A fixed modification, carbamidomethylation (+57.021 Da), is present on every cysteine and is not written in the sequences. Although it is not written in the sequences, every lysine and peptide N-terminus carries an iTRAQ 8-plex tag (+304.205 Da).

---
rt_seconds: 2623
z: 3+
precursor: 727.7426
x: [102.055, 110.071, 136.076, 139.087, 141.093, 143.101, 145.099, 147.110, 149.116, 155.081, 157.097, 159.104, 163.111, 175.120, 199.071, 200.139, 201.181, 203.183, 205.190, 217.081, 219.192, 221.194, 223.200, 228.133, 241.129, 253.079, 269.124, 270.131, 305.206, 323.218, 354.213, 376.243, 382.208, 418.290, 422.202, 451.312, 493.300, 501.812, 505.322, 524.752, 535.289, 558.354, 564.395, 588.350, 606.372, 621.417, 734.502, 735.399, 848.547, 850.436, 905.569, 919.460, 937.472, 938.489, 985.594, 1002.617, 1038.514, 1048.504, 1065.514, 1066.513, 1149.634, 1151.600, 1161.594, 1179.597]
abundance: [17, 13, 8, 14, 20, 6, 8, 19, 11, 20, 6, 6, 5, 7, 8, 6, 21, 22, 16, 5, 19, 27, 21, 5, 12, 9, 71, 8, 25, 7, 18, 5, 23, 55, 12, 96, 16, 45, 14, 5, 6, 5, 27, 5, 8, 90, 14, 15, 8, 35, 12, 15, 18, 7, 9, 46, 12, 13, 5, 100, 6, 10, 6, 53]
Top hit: LSTEDSELPGNLGLK (confidence 0.99)
Calculated mass: 2180.2150 Da; Share of listed intensity explained: 69%; Bonds covered: 13 of 14; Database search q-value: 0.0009; Precursor neutral mass: 2180.206 Da; Peptide ends: one end was not made by the enzyme
Assigned peaks: 102.055 imm(E) | 155.081 PG internal | 199.071 SE-H2O internal | 200.139 NL-CO internal | 217.081 SE internal | 228.133 NL internal | 269.124 PGN internal | 382.208 LPGN internal | 418.290 b1+ | 451.312 y1+ | 493.300 y7-NH3++ | 501.812 y7++ | 505.322 b2+ | 558.354 y8++ | 564.395 y2+ | 606.372 b3+ | 621.417 y3+ | 734.502 y4+ | 848.547 y5+ | 850.436 b5+ | 905.569 y6+ | 919.460 b6-H2O+ | 937.472 b6+ | 985.594 y7-NH3+ | 1002.617 y7+ | 1038.514 a7+ | 1048.504 b7-H2O+ | 1066.513 b7+ | 1151.600 a8+ | 1161.594 b8-H2O+ | 1179.597 b8+

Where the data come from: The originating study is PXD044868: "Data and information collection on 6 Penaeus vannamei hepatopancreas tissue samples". Organism(s): Penaeus vannamei. The sample: material: hepatopancreas; treatment: white spot syndrome virus infection; time: 12 h post infection. Proteins were cut into peptides with trypsin. The instrument in this experiment was Q Exactive HF.